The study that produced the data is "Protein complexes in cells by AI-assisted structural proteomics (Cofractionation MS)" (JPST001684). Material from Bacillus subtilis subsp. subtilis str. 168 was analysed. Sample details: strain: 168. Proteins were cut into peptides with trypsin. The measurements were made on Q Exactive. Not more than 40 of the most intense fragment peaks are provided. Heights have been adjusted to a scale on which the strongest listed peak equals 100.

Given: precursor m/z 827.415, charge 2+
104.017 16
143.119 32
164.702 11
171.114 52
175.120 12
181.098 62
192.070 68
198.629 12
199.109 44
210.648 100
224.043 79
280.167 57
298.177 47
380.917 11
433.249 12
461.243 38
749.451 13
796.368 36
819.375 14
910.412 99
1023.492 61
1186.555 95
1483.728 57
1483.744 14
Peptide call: AVPTVYLNGESFGSGR
Match probability: 0.90
Bonds covered: 6 of 15; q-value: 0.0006; From protein: NADH dehydrogenase (ahpF, P42974); Protein's organism: Bacillus subtilis; Neutral mass: 1652.815 Da
Explained peaks:
a2 143.119
b2 171.114
y1 175.120
int. PT-H2O 181.098
int. PT 199.109
int. VPT-H2O 280.167
int. VPT 298.177
int. PTVY 461.243
y8 796.368
y9 910.412
y10 1023.492
y11 1186.555
y14 1483.728